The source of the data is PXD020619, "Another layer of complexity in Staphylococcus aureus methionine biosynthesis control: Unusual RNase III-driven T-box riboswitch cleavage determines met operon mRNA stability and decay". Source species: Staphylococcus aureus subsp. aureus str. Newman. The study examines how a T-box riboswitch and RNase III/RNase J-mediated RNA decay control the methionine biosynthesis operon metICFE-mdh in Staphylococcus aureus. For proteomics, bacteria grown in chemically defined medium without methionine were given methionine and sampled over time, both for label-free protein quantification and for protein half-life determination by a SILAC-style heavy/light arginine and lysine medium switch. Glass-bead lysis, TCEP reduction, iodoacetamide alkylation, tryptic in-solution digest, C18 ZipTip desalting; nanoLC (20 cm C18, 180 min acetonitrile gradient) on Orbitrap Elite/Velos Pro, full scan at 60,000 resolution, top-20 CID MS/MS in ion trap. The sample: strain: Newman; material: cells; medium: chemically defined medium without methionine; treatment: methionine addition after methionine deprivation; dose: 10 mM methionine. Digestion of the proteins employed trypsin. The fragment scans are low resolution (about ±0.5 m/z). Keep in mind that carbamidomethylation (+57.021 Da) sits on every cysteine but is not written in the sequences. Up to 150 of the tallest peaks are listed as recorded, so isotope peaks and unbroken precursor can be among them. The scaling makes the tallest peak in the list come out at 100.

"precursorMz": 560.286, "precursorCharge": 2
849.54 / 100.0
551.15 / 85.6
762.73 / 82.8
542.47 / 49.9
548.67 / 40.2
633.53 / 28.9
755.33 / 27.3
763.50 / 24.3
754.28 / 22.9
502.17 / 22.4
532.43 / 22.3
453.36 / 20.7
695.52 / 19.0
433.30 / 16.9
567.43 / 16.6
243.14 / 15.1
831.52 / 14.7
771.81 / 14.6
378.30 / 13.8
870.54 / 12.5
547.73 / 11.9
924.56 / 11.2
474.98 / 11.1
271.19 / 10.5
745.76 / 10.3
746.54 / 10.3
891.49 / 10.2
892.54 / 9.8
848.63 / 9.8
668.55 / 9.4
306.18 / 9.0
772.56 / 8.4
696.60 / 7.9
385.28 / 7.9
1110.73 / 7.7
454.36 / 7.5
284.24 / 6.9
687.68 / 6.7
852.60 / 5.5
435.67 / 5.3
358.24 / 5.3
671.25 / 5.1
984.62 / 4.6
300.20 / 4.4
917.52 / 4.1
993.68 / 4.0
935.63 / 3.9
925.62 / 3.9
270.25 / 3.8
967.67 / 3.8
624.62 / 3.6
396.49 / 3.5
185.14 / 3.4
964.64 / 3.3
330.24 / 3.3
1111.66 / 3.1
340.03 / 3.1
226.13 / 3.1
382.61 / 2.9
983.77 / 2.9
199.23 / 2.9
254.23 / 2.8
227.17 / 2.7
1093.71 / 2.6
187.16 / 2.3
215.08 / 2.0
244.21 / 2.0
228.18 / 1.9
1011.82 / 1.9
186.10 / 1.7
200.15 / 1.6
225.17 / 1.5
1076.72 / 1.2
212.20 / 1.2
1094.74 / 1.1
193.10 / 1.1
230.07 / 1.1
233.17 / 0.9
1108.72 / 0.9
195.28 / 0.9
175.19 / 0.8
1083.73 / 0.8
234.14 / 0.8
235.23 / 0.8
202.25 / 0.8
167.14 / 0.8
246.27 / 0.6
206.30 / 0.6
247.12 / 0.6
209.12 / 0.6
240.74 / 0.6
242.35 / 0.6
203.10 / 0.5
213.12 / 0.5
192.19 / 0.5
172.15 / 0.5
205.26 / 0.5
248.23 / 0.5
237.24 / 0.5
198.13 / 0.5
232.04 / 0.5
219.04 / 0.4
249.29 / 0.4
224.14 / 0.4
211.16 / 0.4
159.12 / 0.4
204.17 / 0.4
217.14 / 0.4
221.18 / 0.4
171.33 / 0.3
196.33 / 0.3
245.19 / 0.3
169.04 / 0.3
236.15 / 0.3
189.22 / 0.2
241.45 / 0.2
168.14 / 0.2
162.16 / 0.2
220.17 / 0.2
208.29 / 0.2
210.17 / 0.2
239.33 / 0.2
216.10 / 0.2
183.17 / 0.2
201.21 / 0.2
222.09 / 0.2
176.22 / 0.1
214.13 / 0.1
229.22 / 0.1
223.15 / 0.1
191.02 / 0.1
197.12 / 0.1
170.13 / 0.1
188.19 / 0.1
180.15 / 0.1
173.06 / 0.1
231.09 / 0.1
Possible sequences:
* GGGVSETFTVR(+10.01) (0.99)
Modifications: a heavy SILAC label on R11
Chemical formula: C41[13C]6H76N10[15N]4O17
Theoretical neutral mass: 1118.5596 Da
Bonds covered: 8 of 10
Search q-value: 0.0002
Protein match: Large ribosomal subunit protein bL19 (rplS, A6QGE1)
Precursor neutral mass: 1118.557 Da
Order taken from the database: none
Peak identities: y1 (185.14), y2 (284.24), y3 (385.28), y4 (532.43), y5 (633.53), y6 (762.73), y7 (849.54), y8^2 (474.98), b4 (271.19), b5 (358.24), b10 (935.63), y7-H2O (831.52), b4-NH3 (254.23), b10-H2O (917.52), a5 (330.24), parent-H2O^2 (551.15)